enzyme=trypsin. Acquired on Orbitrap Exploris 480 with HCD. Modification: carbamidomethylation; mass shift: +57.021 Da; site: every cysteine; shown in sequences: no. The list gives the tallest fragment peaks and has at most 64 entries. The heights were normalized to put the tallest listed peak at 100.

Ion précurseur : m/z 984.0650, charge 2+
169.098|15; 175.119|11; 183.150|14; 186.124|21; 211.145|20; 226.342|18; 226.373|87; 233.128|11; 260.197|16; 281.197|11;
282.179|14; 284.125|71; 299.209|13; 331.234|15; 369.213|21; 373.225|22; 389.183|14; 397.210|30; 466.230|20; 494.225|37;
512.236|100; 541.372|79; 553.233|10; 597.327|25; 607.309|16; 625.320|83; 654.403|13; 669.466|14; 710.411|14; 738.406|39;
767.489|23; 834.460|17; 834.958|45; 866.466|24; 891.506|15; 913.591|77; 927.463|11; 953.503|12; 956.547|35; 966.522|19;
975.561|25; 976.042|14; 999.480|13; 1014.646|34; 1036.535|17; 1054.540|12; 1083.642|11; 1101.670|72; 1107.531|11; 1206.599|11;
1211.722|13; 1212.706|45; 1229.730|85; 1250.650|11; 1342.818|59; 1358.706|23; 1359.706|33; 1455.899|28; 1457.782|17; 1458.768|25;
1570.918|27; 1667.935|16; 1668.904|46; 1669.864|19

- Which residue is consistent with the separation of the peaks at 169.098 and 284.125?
  Peak-to-peak difference 115.027; matches aspartate (D), residue mass 115.027.

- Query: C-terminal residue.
  K = lysine.

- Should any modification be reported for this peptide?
  The answer is no.

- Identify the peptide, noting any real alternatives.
    PADLDLIQSTPFKPLALK: 99%

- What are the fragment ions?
  260.197 = y2+ | 331.234 = y3+ | 541.372 = y5+ | 669.466 = y6+ | 913.591 = y8+ | 1014.646 = y9+ | 1101.670 = y10+ | 1229.730 = y11+ | 1342.818 = y12+ | 1455.899 = y13+ | 1570.918 = y14+ | 169.098 = b2+ | 284.125 = b3+ | 397.210 = b4+ | 512.236 = b5+ | 625.320 = b6+ | 738.406 = b7+ | 866.466 = b8+ | 953.503 = b9+ | 1054.540 = b10+ | 1211.722 = y11-H2O+ | 1212.706 = y11-NH3+ | 891.506 = y16-NH3++ | 494.225 = b5-H2O+ | 607.309 = b6-H2O+ | 1036.535 = b10-H2O+ | 369.213 = a4+ | 597.327 = a6+ | 710.411 = a7+ | 975.561 = precursor-NH3++ | 183.150 = int PL-CO | 211.145 = int PL | 373.225 = int PFK | 654.403 = int PFKPLA

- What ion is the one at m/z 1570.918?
  The ion at m/z 1570.918 is y14+, corresponding to the last 14 residues (DLIQSTPFKPLALK), charge 1+.

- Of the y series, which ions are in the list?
  y2, y3, y5, y6, y8, y9, y10, y11, y12, y13 and y14.

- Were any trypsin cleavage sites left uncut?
  None present.

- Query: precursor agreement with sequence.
  The calculated value is m/z 984.0642, and the resulting error is +0.8 ppm.